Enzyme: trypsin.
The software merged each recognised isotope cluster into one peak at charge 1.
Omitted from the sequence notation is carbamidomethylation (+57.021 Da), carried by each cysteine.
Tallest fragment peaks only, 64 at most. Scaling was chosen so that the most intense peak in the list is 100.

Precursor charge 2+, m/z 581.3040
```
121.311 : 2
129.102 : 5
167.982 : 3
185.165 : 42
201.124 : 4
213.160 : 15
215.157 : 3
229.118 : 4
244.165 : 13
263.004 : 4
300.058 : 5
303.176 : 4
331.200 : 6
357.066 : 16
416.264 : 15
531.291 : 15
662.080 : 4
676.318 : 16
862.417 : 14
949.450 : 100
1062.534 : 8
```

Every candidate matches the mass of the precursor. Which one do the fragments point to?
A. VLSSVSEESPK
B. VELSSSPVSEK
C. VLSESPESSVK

A fits best. Ion types: b and y; matched: 7 for A, 2 for B and 4 for C.

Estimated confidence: 0.99
Annotated peaks: 129.102 [y1-H2O+], 185.165 [a2+], 201.124 [internal LS], 213.160 [b2+], 244.165 [y2+], 331.200 [y3+], 676.318 [y6+], 862.417 [y8+], 949.450 [y9+], 1062.534 [y10+]